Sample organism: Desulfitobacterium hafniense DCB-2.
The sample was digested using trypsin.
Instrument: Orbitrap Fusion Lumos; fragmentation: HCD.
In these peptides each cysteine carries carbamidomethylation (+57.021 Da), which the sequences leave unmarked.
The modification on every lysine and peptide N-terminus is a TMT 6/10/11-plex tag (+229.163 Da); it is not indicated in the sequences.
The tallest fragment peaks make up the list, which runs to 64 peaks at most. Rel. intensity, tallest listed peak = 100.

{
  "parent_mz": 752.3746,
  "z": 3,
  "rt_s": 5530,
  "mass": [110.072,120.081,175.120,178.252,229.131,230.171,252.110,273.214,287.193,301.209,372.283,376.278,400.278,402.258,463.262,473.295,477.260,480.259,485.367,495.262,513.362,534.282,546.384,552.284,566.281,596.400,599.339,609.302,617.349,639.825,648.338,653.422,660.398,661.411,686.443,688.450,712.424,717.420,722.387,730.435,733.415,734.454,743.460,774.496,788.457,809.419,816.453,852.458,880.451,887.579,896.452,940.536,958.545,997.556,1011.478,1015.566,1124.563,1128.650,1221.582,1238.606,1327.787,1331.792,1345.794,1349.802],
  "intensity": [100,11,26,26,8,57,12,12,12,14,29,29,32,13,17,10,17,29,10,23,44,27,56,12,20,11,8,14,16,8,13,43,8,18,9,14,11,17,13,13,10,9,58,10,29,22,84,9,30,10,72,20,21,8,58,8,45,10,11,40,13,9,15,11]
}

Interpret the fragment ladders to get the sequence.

The 3+ precursor at m/z 752.3746 corresponds to a neutral mass of 2254.102 Da.

y series | from C-terminus | start H2O + H+ (19.018):
y1 175.120: +156.102 = R
y(n) 480.259: +305.139 = residues left unassigned
y(n) 609.302: +129.043 = E
y(n) 722.387: +113.085 = L/I
y(n) 809.419: +87.032 = S
y(n) 896.452: +87.033 = S
y(n) 1011.478: +115.026 = D
y(n) 1124.563: +113.085 = L/I
y(n) 1238.606: +114.043 = N
MH+ - last y ion: 1016.50 = residues left unassigned

b ladder, starting at 1.007 for a proton, read from the N-terminus:
b1 287.193: +286.186 = G with the terminal +229.16
b2 400.278: +113.085 = L/I
b3 513.362: +113.084 = L/I
b4 660.398: +147.036 = M(+15.99)
b5 717.420: +57.022 = G
b6 880.451: +163.031 = M(+31.99)

b 880.451 plus y 1238.606 differs from the neutral mass plus two protons by 137.06 = H

Partial sequence: GLLM[Oxidation]GM[Dioxidation]HNLDSSLE[305.139 Da]R. Read L as L or I.

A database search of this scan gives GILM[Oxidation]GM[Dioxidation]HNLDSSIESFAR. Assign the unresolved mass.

The gap of 305.139 is SFA, calculated 305.138.
The whole peptide comes to 2254.092 Da, against 2254.102 measured.

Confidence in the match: 0.90
Peak labels: 175.120 -> y1; 480.259 -> y4; 609.302 -> y5; 722.387 -> y6; 809.419 -> y7; 896.452 -> y8; 1011.478 -> y9; 1124.563 -> y10; 1238.606 -> y11; 287.193 -> b1; 400.278 -> b2; 513.362 -> b3; 660.398 -> b4; 717.420 -> b5; 880.451 -> b6; 566.281 -> b8++; 229.131 -> y2-NH3; 1221.582 -> y11-NH3; 596.400 -> b4-CH4SO; 653.422 -> b5-CH4SO; 816.453 -> b6-CH4SO; 372.283 -> a2; 485.367 -> a3; 852.458 -> a6; 252.110 -> internal HN; 110.072 -> imm. H; 120.081 -> imm. F; 230.171 -> intact tag